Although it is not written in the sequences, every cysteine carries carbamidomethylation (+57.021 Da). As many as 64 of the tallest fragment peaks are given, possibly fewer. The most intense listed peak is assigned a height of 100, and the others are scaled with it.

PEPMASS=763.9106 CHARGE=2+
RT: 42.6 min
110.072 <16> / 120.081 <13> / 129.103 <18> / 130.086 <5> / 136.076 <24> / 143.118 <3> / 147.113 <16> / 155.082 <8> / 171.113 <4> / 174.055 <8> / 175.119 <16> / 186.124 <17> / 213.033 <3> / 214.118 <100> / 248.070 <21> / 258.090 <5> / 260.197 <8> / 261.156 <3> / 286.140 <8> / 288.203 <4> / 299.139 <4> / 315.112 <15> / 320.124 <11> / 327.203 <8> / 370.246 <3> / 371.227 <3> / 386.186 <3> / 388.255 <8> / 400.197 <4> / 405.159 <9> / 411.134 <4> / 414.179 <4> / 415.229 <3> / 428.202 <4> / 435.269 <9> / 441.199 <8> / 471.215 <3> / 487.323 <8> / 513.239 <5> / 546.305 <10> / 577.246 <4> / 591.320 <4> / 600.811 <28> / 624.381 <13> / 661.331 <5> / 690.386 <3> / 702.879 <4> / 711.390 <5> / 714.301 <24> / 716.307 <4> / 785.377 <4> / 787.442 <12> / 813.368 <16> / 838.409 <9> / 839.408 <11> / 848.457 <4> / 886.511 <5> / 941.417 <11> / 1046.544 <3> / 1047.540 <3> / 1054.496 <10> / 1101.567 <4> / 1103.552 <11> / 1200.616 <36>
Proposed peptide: [Carbamyl]-GLLPGCVYHVQLK
Match confidence: confident
Modifications: carbamylation on the N-terminus | Share of listed intensity explained: 60% | Bonds covered: 10 of 12 | Residues the ladder does not order: G1-L2, P4-G5
Fragment matches:
214.118  b2
1200.616  y10
600.811  y10^2
136.076  imm Y
714.301  internal-PGCVYH
129.103  y1-H2O
186.124  a2
147.113  y1
110.072  imm H
315.112  internal-PGC
624.381  y5
787.442  y6
155.082  internal-PG
260.197  y2
487.323  y4
327.203  b3
388.255  y3
130.086  y1-NH3
886.511  y7
577.246  internal-PGCVY
414.179  internal-PGCV
400.197  internal-VYH
370.246  y3-H2O
371.227  y3-NH3
1047.540  y8 iso1
1046.544  y8

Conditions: The sample material stems from Homo sapiens. The sample: material: lung tissue; clinical group: adjacent non-tumor lung; method: label-free LC-MS/MS, Q Exactive, basic reversed-phase fractionation; fraction: bRPLC fraction 07. The protein sample was treated with trypsin for digestion. Fragmentation was carried out by HCD.